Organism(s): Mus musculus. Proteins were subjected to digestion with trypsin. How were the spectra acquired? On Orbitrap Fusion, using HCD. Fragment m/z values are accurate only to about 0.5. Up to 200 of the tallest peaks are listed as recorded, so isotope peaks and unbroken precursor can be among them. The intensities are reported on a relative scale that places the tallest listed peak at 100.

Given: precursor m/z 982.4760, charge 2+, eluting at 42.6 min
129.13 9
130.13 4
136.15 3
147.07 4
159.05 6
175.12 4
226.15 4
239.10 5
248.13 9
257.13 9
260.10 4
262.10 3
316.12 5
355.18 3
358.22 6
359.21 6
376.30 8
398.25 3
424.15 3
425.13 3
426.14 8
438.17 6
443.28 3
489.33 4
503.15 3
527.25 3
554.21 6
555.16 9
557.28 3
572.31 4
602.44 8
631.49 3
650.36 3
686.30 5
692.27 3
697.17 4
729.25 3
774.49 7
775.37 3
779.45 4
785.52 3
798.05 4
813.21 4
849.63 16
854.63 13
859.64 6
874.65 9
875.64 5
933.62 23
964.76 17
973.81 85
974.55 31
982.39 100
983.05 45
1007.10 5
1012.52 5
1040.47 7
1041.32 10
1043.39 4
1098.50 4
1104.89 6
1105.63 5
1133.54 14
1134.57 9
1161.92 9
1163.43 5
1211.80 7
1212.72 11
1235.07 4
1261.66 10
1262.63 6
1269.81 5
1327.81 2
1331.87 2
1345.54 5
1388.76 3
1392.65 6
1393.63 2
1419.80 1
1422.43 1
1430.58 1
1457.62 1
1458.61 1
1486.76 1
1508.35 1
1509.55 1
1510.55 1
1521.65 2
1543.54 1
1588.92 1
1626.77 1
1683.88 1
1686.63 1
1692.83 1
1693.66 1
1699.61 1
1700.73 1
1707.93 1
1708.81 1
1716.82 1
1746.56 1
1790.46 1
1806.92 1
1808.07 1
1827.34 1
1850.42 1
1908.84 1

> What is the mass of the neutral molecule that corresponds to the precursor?
The calculation (m/z − 1.00728) × 2 returns 1962.937 Da.

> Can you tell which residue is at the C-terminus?
Residue: lysine (K).

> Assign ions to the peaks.
147.07 → y1 +K
248.13 → y2 +T
376.30 → y3 +Q
489.33 → y4 +L
602.44 → y5 +L
774.49 → y7 +GD
1133.54 → y10 +TEE
1261.66 → y11 +K
631.49 → y11²⁺
1392.65 → y12 +M
1521.65 → y13 +E
854.63 → y14²⁺ +W
257.13 → b2 +QQ
443.28 → b3 +W
572.31 → b4 +E
1716.82 → b14
129.13 → y1-H2O
358.22 → y3-H2O
359.21 → y3-NH3
239.10 → b2-H2O
426.14 → b3-NH3
554.21 → b4-H2O
555.16 → b4-NH3
686.30 → b5-NH3
1043.39 → b8-H2O
1345.54 → b11-NH3
1457.62 → b12-H2O
973.81 → precursor-H2O²⁺
159.05 → Imm-W
775.37 → y7 M+1
1134.57 → y10 M+1
1262.63 → y11 M+1
1393.63 → y12 M+1

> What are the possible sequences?
QQWEMKTEEGDLLQTK 99%

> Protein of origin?
Structural maintenance of chromosomes protein 2 (Smc2, Q8CG48), residues 717 to 732.